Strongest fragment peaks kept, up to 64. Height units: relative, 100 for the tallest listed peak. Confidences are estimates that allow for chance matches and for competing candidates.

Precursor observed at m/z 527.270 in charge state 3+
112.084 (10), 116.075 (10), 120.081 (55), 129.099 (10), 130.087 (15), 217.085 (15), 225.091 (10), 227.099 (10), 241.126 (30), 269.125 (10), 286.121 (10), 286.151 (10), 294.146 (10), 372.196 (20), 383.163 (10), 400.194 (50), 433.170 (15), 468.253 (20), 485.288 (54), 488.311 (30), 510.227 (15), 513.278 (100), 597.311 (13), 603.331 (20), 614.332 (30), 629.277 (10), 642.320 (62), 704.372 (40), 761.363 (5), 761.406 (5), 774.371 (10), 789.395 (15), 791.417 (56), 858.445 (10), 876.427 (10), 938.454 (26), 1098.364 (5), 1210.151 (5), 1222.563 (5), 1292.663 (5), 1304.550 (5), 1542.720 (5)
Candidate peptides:
1) RENLEFSTDELVK (firm)
PTMs: none
Chemical formula: C68H110N18O25
Intensity explained: 75%
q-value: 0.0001
Measured neutral mass: 1578.788 Da
Order not fixed by the main ion series: R1-E2, E10-K13
Marked peaks: y4 488.311 | y5 603.331 | y6 704.372 | y7 791.417 | y8 938.454 | b2 286.151 | b3 400.194 | b4 513.278 | b5 642.320 | b6 789.395 | b7 876.427 | y1-NH3 130.087 | y7-NH3 774.371 | b2-NH3 269.125 | b3-NH3 383.163 | a3 372.196 | a4 485.288 | a5 614.332 | int. TD 217.085 | immonium R-NH3 112.084 | immonium F 120.081

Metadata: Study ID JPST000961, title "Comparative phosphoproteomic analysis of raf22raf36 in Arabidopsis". Source organism: Arabidopsis thaliana. Digestion of the proteins employed trypsin. Source instrument: TripleTOF 5600.